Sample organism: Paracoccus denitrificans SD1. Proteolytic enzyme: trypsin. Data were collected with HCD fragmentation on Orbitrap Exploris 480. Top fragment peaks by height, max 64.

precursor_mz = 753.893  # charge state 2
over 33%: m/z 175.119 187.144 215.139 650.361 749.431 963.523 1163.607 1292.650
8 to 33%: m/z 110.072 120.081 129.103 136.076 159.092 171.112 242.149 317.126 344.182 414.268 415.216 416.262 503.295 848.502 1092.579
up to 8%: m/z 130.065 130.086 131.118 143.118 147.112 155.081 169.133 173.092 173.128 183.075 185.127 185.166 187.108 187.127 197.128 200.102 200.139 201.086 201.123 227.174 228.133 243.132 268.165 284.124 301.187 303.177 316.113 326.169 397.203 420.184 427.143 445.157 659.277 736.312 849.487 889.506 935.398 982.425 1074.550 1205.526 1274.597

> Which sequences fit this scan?
1. TLEAEDVVFSLQR: confident

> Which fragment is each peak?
[(187.144, "a2"), (215.139, "b2"), (749.431, "y6"), (175.119, "y1"), (1292.650, "y11"), (1163.607, "y10"), (650.361, "y5"), (963.523, "y8"), (1092.579, "y9"), (120.081, "imm(F)"), (848.502, "y7"), (503.295, "y4"), (344.182, "b3"), (242.149, "int. LQ"), (415.216, "b4"), (416.262, "y3"), (201.086, "int. EA"), (183.075, "int. EA-H2O"), (201.123, "int. SL"), (197.128, "b2-H2O"), (173.092, "int. EA-CO"), (303.177, "y2"), (243.132, "int. LE"), (316.113, "int. AED"), (173.128, "int. SL-CO"), (326.169, "b3-H2O"), (1074.550, "y9-H2O"), (445.157, "int. EAED")]

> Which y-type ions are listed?
y1, y2, y3, y4, y5, y6, y7, y8, y9, y10 and y11.